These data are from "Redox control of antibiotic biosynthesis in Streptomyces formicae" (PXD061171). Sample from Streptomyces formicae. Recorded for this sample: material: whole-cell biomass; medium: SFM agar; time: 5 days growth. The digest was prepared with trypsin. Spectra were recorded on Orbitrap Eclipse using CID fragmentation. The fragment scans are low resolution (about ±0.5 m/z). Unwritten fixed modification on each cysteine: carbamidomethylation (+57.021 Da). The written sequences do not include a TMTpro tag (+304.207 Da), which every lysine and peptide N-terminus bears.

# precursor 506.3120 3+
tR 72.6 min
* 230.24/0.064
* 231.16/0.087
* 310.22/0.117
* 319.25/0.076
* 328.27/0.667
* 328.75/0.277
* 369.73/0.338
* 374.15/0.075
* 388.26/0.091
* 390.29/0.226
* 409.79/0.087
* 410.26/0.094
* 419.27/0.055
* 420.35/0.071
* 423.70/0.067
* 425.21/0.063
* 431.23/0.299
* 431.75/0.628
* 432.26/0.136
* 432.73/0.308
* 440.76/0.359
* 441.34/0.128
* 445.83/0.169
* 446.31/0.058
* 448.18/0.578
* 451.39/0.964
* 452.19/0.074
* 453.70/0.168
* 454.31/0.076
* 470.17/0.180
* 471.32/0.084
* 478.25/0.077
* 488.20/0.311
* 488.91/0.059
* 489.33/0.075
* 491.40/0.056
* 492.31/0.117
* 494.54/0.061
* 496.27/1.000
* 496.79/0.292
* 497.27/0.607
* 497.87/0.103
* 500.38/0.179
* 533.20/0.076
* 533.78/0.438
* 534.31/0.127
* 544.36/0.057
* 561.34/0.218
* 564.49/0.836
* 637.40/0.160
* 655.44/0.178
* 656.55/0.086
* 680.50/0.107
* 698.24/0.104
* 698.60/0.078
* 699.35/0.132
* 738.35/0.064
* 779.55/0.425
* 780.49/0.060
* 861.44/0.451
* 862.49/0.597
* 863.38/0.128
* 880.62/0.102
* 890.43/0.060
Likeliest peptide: LYVVTEGK, very likely
Modified residues: only the fixed ones; Chemical formula: C58[13C]14H119N11[15N]4O19; Observed mass: 1515.914 Da; Stretches of unproven order: L1-V3, E6-G7
Assigned peaks:
* 230.24/0.064 none
* 231.16/0.087 none
* 310.22/0.117 none
* 319.25/0.076 y3²⁺
* 328.27/0.667 none
* 328.75/0.277 none
* 369.73/0.338 y4²⁺
* 374.15/0.075 none
* 388.26/0.091 none
* 390.29/0.226 b4²⁺ or a1
* 409.79/0.087 none
* 410.26/0.094 none
* 419.27/0.055 y5²⁺
* 420.35/0.071 none
* 423.70/0.067 none
* 425.21/0.063 none
* 431.23/0.299 none
* 431.75/0.628 b5-H2O²⁺
* 432.26/0.136 none
* 432.73/0.308 none
* 440.76/0.359 b5²⁺
* 441.34/0.128 none
* 445.83/0.169 none
* 446.31/0.058 none
* 448.18/0.578 none
* 451.39/0.964 y1
* 452.19/0.074 none
* 453.70/0.168 none
* 454.31/0.076 none
* 470.17/0.180 none
* 471.32/0.084 none
* 478.25/0.077 none
* 488.20/0.311 none
* 488.91/0.059 none
* 489.33/0.075 none
* 491.40/0.056 y2-NH3
* 492.31/0.117 none
* 494.54/0.061 none
* 496.27/1.000 b6-H2O²⁺
* 496.79/0.292 none
* 497.27/0.607 none
* 497.87/0.103 none
* 500.38/0.179 p-H2O³⁺
* 533.20/0.076 none
* 533.78/0.438 b7²⁺
* 534.31/0.127 none
* 544.36/0.057 none
* 561.34/0.218 none
* 564.49/0.836 none
* 637.40/0.160 y3
* 655.44/0.178 none
* 656.55/0.086 none
* 680.50/0.107 b3
* 698.24/0.104 none
* 698.60/0.078 none
* 699.35/0.132 none
* 738.35/0.064 y4
* 779.55/0.425 b4
* 780.49/0.060 b4 iso1
* 861.44/0.451 none
* 862.49/0.597 none
* 863.38/0.128 none
* 880.62/0.102 b5
* 890.43/0.060 none